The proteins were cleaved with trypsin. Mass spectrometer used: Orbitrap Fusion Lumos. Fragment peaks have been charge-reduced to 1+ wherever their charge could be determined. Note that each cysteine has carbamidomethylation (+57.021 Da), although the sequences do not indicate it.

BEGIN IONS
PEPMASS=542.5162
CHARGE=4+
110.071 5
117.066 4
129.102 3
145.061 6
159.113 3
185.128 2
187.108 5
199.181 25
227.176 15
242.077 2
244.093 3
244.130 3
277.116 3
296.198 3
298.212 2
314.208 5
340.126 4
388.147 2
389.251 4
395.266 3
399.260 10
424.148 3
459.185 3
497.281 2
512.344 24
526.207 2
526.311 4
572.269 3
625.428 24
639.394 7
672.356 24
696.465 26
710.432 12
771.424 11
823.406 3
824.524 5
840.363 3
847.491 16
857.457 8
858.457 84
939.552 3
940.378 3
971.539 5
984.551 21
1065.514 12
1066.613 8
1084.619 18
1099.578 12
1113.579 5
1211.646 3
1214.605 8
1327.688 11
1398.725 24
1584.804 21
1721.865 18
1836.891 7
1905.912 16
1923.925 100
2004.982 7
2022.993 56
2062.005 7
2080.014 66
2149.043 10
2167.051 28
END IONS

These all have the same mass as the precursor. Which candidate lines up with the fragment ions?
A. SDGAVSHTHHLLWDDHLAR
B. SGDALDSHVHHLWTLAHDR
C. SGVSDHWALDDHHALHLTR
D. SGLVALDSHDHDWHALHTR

Option: C; peptide: SGVSDHWALDDHHALHLTR. b and y ions matched: 2 for A, 4 for B, 19 for C and 4 for D.

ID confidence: 0.99
Annotation:
389.251  y3
526.311  y4
639.394  y5
710.432  y6
847.491  y7
984.551  y8
1099.578  y9
1214.605  y10
1327.688  y11
1398.725  y12
1584.804  y13
1721.865  y14
1836.891  y15
1923.925  y16
2022.993  y17
2080.014  y18
145.061  b2
244.130  b3
840.363  b8
1905.912  y16-H2O
2004.982  y17-H2O
2062.005  y18-H2O
117.066  a2
2167.051  parent
159.113  int. VS-CO
185.128  int. AL
187.108  int. VS
340.126  int. SDH
526.207  int. SDHW
110.071  Imm-H